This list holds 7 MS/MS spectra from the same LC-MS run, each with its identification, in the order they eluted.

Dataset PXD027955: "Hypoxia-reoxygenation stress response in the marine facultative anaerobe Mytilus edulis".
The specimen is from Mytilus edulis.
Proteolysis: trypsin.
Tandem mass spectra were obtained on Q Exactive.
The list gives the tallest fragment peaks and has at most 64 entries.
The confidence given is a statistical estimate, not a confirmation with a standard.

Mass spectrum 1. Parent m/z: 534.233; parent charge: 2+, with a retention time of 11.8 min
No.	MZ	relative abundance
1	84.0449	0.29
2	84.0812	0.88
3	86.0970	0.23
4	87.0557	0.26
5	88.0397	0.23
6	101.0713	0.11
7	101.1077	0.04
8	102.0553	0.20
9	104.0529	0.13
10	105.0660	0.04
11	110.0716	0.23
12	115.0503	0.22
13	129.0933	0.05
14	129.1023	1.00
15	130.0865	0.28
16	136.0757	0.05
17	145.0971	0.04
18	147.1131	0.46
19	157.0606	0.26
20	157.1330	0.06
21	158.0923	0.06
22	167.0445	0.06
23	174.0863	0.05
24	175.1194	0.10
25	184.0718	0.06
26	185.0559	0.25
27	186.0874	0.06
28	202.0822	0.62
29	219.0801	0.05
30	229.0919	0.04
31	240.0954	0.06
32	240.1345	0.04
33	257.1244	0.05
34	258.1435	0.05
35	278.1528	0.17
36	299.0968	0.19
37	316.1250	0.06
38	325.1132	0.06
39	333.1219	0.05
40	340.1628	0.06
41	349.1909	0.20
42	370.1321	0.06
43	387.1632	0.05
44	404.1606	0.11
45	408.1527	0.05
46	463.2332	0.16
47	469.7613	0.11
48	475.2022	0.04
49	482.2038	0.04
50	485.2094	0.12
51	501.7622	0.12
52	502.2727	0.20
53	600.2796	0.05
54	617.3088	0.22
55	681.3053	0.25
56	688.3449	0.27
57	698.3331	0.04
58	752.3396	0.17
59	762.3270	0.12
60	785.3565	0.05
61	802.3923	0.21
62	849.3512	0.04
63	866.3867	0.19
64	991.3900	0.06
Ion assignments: 84.0812 -> imm. K-NH3 | 87.0557 -> imm. N | 101.1077 -> imm. K | 104.0529 -> imm. M | 129.1023 -> y1-H2O | 130.0865 -> y1-NH3 | 147.1131 -> y1 | 174.0863 -> a2 | 184.0718 -> b2-H2O | 185.0559 -> b2-NH3 | 202.0822 -> b2 | 257.1244 -> internal ANA | 278.1528 -> y2 | 299.0968 -> b3-NH3 | 316.1250 -> b3 | 333.1219 -> internal NAM[+15.9949] | 349.1909 -> y3 | 370.1321 -> b4-NH3 | 387.1632 -> b4 | 404.1606 -> internal NAM[+15.9949]A | 463.2332 -> y4 | 482.2038 -> y9-NH3²⁺ | 617.3088 -> y6-CH4SO | 681.3053 -> y6 | 688.3449 -> y7-CH4SO | 752.3396 -> y7 | 802.3923 -> y8-CH4SO | 849.3512 -> y8-NH3 | 866.3867 -> y8
Rank 1: SNNAM[+15.9949]ANAMK (firm)

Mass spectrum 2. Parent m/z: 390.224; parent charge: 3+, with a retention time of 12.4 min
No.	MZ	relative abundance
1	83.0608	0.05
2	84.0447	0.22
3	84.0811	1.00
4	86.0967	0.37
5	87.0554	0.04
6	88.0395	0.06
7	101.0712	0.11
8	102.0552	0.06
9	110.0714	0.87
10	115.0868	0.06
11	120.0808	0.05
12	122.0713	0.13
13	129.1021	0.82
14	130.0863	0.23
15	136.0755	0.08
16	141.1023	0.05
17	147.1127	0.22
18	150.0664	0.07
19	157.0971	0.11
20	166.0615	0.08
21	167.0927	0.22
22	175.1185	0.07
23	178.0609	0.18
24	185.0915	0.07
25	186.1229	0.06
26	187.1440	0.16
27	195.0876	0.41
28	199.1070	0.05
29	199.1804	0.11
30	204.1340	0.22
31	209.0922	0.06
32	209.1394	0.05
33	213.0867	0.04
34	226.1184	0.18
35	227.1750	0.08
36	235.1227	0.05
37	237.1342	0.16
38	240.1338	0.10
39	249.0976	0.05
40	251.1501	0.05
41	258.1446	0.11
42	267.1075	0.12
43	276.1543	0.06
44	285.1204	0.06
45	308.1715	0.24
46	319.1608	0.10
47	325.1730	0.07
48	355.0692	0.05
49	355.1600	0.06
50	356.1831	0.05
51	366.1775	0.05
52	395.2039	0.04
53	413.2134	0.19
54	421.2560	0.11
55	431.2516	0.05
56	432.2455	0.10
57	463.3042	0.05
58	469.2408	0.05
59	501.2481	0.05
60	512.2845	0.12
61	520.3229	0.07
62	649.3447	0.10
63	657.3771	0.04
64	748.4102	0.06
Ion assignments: 84.0447 -> imm. E-H2O | 84.0811 -> imm. K-NH3 | 86.0967 -> imm. L/I | 102.0552 -> imm. E | 110.0714 -> imm. H | 129.1021 -> y1-H2O | 130.0863 -> y1-NH3 | 147.1127 -> y1 | 167.0927 -> a2 | 195.0876 -> b2 | 258.1446 -> y2-H2O | 276.1543 -> y2 | 308.1715 -> b3 | 325.1730 -> y5²⁺ | 366.1775 -> internal VHE | 395.2039 -> y3-H2O | 413.2134 -> y3 | 421.2560 -> b4 | 431.2516 -> y7²⁺ | 463.3042 -> internal HLLV | 512.2845 -> y4 | 520.3229 -> b5 | 649.3447 -> y5 | 657.3771 -> b6 | 748.4102 -> y6
Rank 1: GHLLVHVHEK (firm)

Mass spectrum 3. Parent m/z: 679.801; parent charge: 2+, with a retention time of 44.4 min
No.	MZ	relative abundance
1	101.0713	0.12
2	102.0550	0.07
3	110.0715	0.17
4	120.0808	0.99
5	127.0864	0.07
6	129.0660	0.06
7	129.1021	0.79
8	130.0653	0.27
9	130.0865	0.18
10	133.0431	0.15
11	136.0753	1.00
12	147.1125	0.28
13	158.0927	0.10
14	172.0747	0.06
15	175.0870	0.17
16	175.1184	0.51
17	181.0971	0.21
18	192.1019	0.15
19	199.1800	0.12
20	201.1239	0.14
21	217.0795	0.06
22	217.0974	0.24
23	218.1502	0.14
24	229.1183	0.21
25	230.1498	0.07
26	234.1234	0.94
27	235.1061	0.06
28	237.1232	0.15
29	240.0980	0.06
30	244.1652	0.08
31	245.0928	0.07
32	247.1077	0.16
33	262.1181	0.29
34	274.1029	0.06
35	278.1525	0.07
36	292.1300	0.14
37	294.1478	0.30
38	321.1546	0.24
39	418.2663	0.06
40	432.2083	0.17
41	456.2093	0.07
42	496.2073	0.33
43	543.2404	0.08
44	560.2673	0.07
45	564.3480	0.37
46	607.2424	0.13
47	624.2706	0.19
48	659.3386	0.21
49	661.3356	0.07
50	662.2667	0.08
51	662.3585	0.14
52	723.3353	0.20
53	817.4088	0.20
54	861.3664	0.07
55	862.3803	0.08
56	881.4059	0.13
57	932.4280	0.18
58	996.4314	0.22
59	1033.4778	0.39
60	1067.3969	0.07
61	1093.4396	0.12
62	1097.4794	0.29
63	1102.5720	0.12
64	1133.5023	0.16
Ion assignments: 101.0713 -> imm. Q | 120.0808 -> imm. F | 129.1021 -> y1-H2O | 130.0865 -> y1-NH3 | 147.1125 -> y1 | 230.1498 -> y2-CH4SO | 234.1234 -> a2 | 245.0928 -> b2-NH3 | 262.1181 -> b2 | 274.1029 -> internal DSA | 294.1478 -> y2 | 432.2083 -> y4-CH4SO | 496.2073 -> y4 | 560.2673 -> y5-CH4SO | 607.2424 -> y5-NH3 | 624.2706 -> y5 | 659.3386 -> y6-CH4SO | 723.3353 -> y6 | 817.4088 -> y8-CH4SO | 881.4059 -> y8 | 932.4280 -> y9-CH4SO | 996.4314 -> y9 | 1033.4778 -> y10-CH4SO | 1097.4794 -> y10
Rank 1: NFTDSAVQSDM[+15.9949]K (firm)

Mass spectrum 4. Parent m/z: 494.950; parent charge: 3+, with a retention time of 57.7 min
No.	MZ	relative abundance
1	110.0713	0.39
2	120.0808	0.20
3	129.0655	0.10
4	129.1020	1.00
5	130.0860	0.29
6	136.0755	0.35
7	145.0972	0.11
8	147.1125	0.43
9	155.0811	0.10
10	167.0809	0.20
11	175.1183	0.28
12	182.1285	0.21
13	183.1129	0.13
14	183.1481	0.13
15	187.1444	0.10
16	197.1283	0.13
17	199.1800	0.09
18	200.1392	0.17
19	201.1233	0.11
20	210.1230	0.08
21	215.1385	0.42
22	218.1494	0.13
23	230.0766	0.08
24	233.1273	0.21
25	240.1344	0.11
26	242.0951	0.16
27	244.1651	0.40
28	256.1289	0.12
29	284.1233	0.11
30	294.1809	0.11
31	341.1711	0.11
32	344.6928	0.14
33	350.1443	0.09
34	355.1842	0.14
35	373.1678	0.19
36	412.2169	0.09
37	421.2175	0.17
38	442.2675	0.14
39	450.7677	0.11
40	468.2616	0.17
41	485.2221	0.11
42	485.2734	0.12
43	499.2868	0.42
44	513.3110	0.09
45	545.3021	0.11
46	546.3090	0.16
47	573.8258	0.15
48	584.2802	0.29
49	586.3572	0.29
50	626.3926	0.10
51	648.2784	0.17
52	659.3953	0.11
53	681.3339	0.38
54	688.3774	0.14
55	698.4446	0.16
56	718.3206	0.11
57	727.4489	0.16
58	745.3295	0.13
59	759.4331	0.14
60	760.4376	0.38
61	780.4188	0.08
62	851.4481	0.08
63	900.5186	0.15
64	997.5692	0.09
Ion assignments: 129.1020 -> y1-H2O | 130.0860 -> y1-NH3 | 147.1125 -> y1 | 200.1392 -> y2-H2O | 201.1233 -> y2-NH3 | 218.1494 -> y2 | 242.0951 -> b2-H2O | 256.1289 -> internal PSA | 284.1233 -> internal PGE | 355.1842 -> b3-H2O | 412.2169 -> internal PGEK | 450.7677 -> y9²⁺ | 468.2616 -> b4-H2O | 499.2868 -> y10²⁺ | 586.3572 -> y6 | 900.5186 -> y9 | 997.5692 -> y10
Rank 1: QMILPGEKPSALAK (good)

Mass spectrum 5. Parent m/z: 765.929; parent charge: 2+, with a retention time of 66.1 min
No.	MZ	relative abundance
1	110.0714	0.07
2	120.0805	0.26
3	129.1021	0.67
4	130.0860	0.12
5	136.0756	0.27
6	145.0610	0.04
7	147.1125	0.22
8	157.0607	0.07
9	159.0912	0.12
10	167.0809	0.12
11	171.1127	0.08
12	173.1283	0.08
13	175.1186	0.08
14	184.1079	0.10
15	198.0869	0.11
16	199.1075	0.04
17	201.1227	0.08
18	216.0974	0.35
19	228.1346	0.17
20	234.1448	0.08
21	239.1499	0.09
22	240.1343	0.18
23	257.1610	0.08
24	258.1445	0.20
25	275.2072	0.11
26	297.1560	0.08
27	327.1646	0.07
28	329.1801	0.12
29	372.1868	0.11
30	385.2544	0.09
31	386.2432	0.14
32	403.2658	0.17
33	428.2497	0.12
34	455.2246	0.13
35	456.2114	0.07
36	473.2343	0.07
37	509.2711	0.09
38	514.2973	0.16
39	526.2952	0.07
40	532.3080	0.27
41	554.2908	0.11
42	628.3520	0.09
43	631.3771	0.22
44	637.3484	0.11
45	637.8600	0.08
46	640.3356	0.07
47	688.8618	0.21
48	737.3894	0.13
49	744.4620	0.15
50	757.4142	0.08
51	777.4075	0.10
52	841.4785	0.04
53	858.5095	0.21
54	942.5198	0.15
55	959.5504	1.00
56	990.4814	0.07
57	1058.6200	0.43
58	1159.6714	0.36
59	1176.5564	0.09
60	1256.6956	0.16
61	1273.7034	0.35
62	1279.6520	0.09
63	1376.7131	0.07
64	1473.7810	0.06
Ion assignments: 129.1021 -> y1-H2O | 130.0860 -> y1-NH3 | 145.0610 -> b2 | 147.1125 -> y1 | 171.1127 -> internal GI | 173.1283 -> internal TV-CO | 198.0869 -> internal NT-H2O | 201.1227 -> internal TV | 216.0974 -> internal NT | 228.1346 -> internal IN | 240.1343 -> b3-H2O | 257.1610 -> internal QK | 258.1445 -> b3 | 275.2072 -> y2 | 329.1801 -> internal INT | 372.1868 -> b4 | 385.2544 -> y3-H2O | 386.2432 -> y3-NH3 | 403.2658 -> y3 | 428.2497 -> internal INTV | 455.2246 -> b5-H2O | 456.2114 -> b5-NH3 | 473.2343 -> b5 | 514.2973 -> y4-H2O | 532.3080 -> y4 | 554.2908 -> b6-H2O | 628.3520 -> y11-H2O²⁺ | 631.3771 -> y5 | 744.4620 -> y6 | 757.4142 -> p-NH3²⁺ | 841.4785 -> y7-NH3 | 858.5095 -> y7 | 942.5198 -> y8-NH3 | 959.5504 -> y8 | 1058.6200 -> y9 | 1159.6714 -> y10 | 1273.7034 -> y11
Rank 1: SGINTVTNLVEQKK (firm)

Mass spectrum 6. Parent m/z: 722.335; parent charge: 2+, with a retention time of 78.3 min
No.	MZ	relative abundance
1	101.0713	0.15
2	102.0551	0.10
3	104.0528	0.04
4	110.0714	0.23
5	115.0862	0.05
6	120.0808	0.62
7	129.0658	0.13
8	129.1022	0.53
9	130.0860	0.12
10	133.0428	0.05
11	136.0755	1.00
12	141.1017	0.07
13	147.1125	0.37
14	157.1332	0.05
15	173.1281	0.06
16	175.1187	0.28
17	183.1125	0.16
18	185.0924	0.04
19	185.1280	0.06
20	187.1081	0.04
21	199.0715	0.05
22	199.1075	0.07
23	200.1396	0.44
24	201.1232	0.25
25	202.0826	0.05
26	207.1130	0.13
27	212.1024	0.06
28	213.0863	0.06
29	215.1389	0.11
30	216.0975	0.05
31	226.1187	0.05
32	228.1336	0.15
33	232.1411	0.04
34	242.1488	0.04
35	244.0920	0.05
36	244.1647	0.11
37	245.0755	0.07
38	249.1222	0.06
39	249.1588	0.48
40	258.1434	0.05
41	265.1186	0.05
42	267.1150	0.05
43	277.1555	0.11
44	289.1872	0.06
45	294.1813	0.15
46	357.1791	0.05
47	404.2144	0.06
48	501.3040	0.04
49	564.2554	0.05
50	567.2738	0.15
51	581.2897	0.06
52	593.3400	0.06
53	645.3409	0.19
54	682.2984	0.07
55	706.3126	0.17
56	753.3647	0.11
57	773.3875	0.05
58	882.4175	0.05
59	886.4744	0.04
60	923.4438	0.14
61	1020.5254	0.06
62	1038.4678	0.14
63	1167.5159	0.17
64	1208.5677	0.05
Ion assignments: 101.0713 -> imm. Q | 102.0551 -> imm. E | 129.1022 -> y1-H2O | 130.0860 -> y1-NH3 | 136.0755 -> imm. Y | 147.1125 -> y1 | 200.1396 -> y2-H2O | 201.1232 -> y2-NH3 | 249.1588 -> a2 | 277.1555 -> b2 | 289.1872 -> y3 | 357.1791 -> internal DIQ | 404.2144 -> y4 | 567.2738 -> y5 | 682.2984 -> y6 | 923.4438 -> y8 | 1038.4678 -> y9 | 1167.5159 -> y10
Rank 1: LYEDIQDYDAAK (firm)

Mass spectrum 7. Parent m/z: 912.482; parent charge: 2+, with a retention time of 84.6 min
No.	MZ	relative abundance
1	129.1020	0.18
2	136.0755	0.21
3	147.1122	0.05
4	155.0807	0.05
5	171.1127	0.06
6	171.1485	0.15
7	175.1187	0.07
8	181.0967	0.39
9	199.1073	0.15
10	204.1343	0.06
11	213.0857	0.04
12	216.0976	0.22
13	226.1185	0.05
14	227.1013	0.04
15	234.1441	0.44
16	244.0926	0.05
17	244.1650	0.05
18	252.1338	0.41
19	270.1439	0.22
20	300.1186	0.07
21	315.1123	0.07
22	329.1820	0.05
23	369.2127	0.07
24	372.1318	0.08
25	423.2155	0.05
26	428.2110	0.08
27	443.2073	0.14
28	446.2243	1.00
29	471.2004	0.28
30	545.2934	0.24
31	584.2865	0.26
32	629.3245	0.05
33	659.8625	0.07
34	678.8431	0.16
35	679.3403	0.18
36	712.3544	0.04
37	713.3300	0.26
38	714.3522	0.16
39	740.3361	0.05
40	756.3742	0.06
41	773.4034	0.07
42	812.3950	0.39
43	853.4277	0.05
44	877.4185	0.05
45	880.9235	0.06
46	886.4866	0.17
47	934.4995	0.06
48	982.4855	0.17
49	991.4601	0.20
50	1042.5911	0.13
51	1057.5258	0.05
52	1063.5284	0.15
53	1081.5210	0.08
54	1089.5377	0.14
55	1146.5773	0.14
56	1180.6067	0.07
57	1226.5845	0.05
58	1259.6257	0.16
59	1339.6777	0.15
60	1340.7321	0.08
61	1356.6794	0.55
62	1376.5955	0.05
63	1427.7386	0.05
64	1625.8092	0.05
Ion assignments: 129.1020 -> y1-H2O | 147.1122 -> y1 | 171.1485 -> a2 | 226.1185 -> internal APG | 234.1441 -> y2 | 252.1338 -> internal PTA-H2O | 270.1439 -> internal PTA | 300.1186 -> internal PDS | 315.1123 -> internal PGC[+57.0215] | 369.2127 -> internal VPTA | 372.1318 -> internal PGC[+57.0215]G | 428.2110 -> y4-H2O | 446.2243 -> y4 | 471.2004 -> internal PGC[+57.0215]GV | 545.2934 -> y5 | 584.2865 -> internal PGC[+57.0215]GVI | 678.8431 -> y13²⁺ | 679.3403 -> y13²⁺+i | 756.3742 -> y7-NH3 | 773.4034 -> y7 | 886.4866 -> y8 | 1180.6067 -> b12 | 1259.6257 -> y12 | 1356.6794 -> y13 | 1625.8092 -> y16
Rank 1: VVPTAPGC[+57.0215]GVIEVVPDSK (firm)